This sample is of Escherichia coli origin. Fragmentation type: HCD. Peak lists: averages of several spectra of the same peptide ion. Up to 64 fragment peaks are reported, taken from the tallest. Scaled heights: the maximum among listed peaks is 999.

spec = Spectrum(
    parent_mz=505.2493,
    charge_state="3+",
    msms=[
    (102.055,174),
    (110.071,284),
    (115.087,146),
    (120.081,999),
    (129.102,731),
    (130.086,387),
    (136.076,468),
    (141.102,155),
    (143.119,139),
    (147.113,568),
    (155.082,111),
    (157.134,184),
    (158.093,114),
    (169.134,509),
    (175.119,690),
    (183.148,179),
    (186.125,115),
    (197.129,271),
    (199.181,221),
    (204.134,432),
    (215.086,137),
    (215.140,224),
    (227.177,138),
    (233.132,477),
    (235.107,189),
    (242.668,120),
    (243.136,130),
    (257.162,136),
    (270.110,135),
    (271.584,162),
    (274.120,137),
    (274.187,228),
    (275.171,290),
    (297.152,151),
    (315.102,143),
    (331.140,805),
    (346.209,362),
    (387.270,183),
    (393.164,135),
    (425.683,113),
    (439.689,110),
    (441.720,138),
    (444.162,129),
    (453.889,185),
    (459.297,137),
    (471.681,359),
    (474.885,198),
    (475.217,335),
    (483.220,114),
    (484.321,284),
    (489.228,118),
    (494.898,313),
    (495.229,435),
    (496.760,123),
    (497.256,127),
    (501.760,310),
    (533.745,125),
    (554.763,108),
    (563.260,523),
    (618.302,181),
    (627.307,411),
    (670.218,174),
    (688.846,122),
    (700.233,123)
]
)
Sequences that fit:
* M(+15.99)LGADSALEIIAAGK, carrying a potassium ion in place of a proton (+37.956 Da) at an undetermined site, probability 99%
From protein: Fatty acid oxidation complex subunit alpha (fadB, P21177)
Protein positions: 157-171
Peaks accounted for:
mz,ion
129.102,y1-H2O
130.086,y1-NH3
147.113,y1
186.125,y2-H2O
197.129,b2-CH4SO
204.134,y2
233.132,a2
257.162,y3-H2O
275.171,y3
346.209,y4
459.297,y5
496.760,y10-H2O++
497.256,y10-NH3++
554.763,y11-NH3++
618.302,y13-H2O++
627.307,y13++